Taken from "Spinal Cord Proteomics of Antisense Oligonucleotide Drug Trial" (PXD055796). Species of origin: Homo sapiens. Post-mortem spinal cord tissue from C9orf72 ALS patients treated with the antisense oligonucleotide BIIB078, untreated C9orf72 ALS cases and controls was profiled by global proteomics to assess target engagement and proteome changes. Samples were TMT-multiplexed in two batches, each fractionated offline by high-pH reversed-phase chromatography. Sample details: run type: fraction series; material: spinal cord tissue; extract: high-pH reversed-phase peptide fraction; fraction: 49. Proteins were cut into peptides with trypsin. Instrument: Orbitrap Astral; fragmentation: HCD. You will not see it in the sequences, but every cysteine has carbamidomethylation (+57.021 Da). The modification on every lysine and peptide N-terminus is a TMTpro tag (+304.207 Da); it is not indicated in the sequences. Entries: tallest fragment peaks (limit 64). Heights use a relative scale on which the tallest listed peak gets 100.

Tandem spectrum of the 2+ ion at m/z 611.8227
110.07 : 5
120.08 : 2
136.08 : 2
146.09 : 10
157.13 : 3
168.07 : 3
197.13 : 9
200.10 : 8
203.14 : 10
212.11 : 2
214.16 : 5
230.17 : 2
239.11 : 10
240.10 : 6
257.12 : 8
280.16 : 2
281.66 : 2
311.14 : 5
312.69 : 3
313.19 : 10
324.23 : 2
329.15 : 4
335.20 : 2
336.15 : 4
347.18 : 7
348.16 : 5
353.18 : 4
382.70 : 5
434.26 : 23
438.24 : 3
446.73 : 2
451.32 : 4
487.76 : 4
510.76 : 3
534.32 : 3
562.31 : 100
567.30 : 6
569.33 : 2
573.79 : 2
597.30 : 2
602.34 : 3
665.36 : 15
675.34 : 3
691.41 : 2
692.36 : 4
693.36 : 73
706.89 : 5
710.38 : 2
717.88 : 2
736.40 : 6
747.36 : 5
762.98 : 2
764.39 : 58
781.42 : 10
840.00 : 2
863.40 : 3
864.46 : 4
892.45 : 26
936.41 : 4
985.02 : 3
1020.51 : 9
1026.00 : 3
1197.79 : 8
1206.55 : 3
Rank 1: EQMAQQLA (confident)
PTMs: only the fixed ones
Error: -3.2 ppm
Intensity explained: 65%
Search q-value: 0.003
From protein: Plectin (PLEC, Q15149)
Measured neutral mass: 1221.631 Da
Ion assignments:
200.10,internal AQ
203.14,y2
257.12,internal QQ
313.19,y3-18
434.26,b1
534.32,a2
562.31,b2
665.36,a3
675.34,b3-18
693.36,b3
736.40,a4
747.36,b4-17
764.39,b4
864.46,a5
892.45,b5
1020.51,b6